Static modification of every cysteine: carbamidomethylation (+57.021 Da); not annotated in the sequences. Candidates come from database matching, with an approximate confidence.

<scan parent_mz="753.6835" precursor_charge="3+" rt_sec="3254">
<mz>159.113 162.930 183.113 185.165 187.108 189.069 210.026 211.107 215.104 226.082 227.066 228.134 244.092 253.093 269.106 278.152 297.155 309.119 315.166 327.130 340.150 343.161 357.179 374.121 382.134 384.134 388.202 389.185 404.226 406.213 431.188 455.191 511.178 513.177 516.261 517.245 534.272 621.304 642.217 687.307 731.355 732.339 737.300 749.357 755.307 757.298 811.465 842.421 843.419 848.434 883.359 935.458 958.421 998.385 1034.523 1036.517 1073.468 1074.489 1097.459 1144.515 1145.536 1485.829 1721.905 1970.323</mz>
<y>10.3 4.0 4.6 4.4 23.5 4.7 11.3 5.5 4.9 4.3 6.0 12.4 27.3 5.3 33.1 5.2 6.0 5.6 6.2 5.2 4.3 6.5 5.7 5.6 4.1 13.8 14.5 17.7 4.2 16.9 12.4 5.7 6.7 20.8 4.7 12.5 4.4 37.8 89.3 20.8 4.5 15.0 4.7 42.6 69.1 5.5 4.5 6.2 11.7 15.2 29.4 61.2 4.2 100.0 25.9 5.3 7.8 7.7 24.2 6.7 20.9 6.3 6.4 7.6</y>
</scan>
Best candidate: MHDEEIQDVQVSVQSQQMK - secure
Formula: C92H151N27O35S2
Monoisotopic mass: 2258.0307 Da
Share of listed intensity explained: 79%
Cleavages seen: 16 of 18
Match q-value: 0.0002
Observed mass: 2258.029 Da
Residues whose order the peaks leave open: M1-H2, M18-K19
Peak assignments:
int. VS-CO: 159.113
int. VS: 187.108
int. DV: 215.104
int. VQ: 228.134
int. QD: 244.092
int. HD: 253.093
b2: 269.106
y2: 278.152
int. QVS-H2O: 297.155
int. QVS: 315.166
int. QDV: 343.161
int. IQD: 357.179
int. DEE: 374.121
int. HDE: 382.134
b3: 384.134
y3-H2O: 388.202
y3-NH3: 389.185
y3: 406.213
int. HDEE: 511.178
b4: 513.177
y4-H2O: 516.261
y4-NH3: 517.245
y4: 534.272
y5: 621.304
b5: 642.217
y6-H2O: 731.355
y6-NH3: 732.339
b6-H2O: 737.300
y6: 749.357
b6: 755.307
y7: 848.434
b7: 883.359
y8: 935.458
b8: 998.385
y9: 1034.523
b9: 1097.459

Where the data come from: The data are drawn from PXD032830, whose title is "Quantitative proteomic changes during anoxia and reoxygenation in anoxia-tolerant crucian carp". The sample: organism: Carassius carassius. Digestion of the proteins employed trypsin. Data acquired on Q Exactive.